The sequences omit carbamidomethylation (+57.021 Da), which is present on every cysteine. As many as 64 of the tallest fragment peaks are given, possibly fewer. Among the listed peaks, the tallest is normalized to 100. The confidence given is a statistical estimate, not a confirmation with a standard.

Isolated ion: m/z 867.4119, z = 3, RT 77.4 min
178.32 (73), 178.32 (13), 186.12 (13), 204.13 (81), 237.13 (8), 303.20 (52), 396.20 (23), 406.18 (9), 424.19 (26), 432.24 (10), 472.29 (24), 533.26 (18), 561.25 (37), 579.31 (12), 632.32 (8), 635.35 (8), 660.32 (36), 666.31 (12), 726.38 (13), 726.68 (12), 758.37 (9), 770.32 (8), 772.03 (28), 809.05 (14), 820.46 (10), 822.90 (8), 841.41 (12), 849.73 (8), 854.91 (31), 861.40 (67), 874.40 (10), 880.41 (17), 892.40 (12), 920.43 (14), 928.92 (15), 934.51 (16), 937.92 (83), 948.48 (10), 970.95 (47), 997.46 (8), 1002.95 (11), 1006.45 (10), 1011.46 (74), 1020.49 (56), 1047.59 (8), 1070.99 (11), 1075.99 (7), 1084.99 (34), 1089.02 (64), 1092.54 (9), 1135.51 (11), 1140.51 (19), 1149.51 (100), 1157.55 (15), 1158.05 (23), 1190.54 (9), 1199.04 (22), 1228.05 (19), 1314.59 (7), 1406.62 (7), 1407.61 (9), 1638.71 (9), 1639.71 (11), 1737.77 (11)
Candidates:
1) GTQHHVTMPARDALEDDFFEVGK (90%)
2) GTQHHVTMPARDALDEDFFEVGK (10%)
Mods: none
Intensity explained: 78%
Precursor neutral mass: 2599.214 Da
Labelled peaks (best match):
  186.12 y2-H2O
  204.13 y2
  237.13 int(HV)
  303.20 y3
  396.20 a4
  406.18 b4-H2O
  424.19 b4
  432.24 y4
  533.26 a5
  561.25 b5
  579.31 y5
  632.32 a6
  660.32 b6
  666.31 b12 2+
  726.38 y6
  758.37 b14 2+
  772.03 y20 3+
  822.90 b15 2+
  841.41 y7
  854.91 y15 2+
  861.40 precursor-H2O 3+
  874.40 b8-H2O
  880.41 b16 2+
  892.40 b8
  920.43 y16 2+
  928.92 b17-H2O 2+
  937.92 b17 2+
  970.95 y17 2+
  1002.95 b18-NH3 2+
  1011.46 b18 2+
  1020.49 y18 2+
  1075.99 b19-H2O 2+
  1084.99 b19 2+
  1089.02 y19 2+
  1140.51 b20-H2O 2+
  1149.51 b20 2+
  1157.55 y20 2+
  1158.05 y20 2+ iso1
  1190.54 b21-NH3 2+
  1199.04 b21 2+
  1314.59 b12-NH3

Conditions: Sample conditions: organism: Homo sapiens; method: Orbitrap Fusion Lumos, trypsin digest, EThcD. Proteins were subjected to digestion with trypsin. Method used for fragmentation: HCD.